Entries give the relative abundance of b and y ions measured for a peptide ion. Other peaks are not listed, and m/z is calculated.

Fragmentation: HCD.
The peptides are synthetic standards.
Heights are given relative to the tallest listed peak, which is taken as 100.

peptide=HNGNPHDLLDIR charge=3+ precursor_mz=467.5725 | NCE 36
175.119	19	y1
252.109	12	b2
288.203	100	y2
309.131	2	b3
329.146	5	b6(2+)
386.660	31	b7(2+)
403.230	3	y3
423.173	22	b4
441.246	4	y7(2+)
443.202	4	b8(2+)
489.772	3	y8(2+)
516.314	3	y4
520.226	8	b5
557.257	1	b10(2+)
629.398	10	y5
744.425	14	y6
881.484	3	y7
978.537	3	y8

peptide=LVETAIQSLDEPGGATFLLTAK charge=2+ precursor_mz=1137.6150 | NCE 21
147.113	3	y1
213.160	3	b2
218.150	10	y2
319.198	29	y3
342.202	3	b3
432.282	16	y4
443.250	5	b4
514.287	31	b5
545.366	9	y5
627.371	38	b6
692.434	5	y6
755.430	28	b7
793.482	7	y7
824.433	8	y16(2+)
842.462	16	b8
864.519	2	y8
880.975	3	y17(2+)
916.494	1	y18(2+)
921.540	5	y9
955.546	15	b9
967.017	5	y19(2+)
978.562	4	y10
1031.539	6	y20(2+)
1070.573	16	b10
1075.615	100	y11
1199.615	39	b11
1204.657	18	y12
1319.684	36	y13
1353.690	1	b13
1432.768	12	y14
1481.748	2	b15
1519.800	24	y15
1582.796	1	b16
1647.859	16	y16
1729.864	1	b17
1760.943	6	y17
1842.948	2	b18
1956.032	3	b19

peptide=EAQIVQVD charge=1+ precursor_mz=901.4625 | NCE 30
134.045	6	y1
201.087	3	b2
329.146	100	b3
361.172	7	y3
442.230	54	b4
460.240	4	y4
541.298	25	b5
669.357	11	b6
768.425	7	b7

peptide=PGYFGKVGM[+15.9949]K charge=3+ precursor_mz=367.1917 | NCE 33
147.113	54	y1
155.081	100	b2
225.623	2	y4(2+)
289.670	5	y5(2+)
294.148	23	y2
318.145	80	b3
318.181	7	y6(2+)
351.170	88	y3
375.203	2	b7(2+)
391.715	24	y7(2+)
403.713	6	b8(2+)
450.238	55	y4
465.213	12	b4
473.247	6	y8(2+)
501.758	5	y9(2+)
522.235	8	b5
578.333	8	y5
635.354	39	y6
650.330	7	b6
782.423	23	y7

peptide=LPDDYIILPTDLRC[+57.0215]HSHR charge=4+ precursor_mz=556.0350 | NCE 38
175.119	33	y1
211.144	6	b2
312.178	2	y2
399.210	5	y3
426.704	1	y6(2+)
426.876	9	y10(3+)
441.198	10	b4
483.246	71	y7(2+)
536.269	7	y4
540.759	11	y8(2+)
591.283	24	y9(2+)
594.314	3	y14(3+)
604.261	37	b5
639.810	100	y10(2+)
696.352	15	y11(2+)
717.345	32	b6
752.894	12	y12(2+)
809.436	2	y13(2+)
830.429	5	b7

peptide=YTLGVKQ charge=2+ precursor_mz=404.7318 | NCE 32
147.076	21	y1
265.118	34	b2
272.676	3	y5(2+)
275.171	100	y2
374.240	10	y3
431.261	56	y4
435.224	3	b4
544.345	64	y5
645.393	36	y6

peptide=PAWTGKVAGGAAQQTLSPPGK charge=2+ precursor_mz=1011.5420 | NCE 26
398.240	100	y4
485.272	25	y5
641.341	12	b6
740.409	25	b7
811.446	25	b8
1211.638	25	y13
1282.675	25	y14
1624.844	25	b17

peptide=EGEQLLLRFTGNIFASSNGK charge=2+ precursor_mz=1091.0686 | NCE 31
147.113	26	y1
204.134	56	y2
318.177	44	y3
405.209	56	y4
492.241	100	y5
563.278	73	y6
710.347	41	y7
736.399	14	b13(2+)
823.431	16	y8
933.515	14	y17(2+)
939.526	20	b8
994.495	19	y10
1187.642	14	b10
1358.706	26	b12
1471.790	34	b13
1618.859	19	b14
1689.896	31	b15
1776.928	20	b16

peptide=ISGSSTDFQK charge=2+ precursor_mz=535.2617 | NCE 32
147.113	12	y1
201.123	32	b2
258.145	10	b3
275.171	10	y2
345.177	2	b4
422.240	15	y3
537.267	7	y4
638.314	10	y5
725.346	14	y6
812.378	11	y7
869.400	70	y8
956.432	100	y9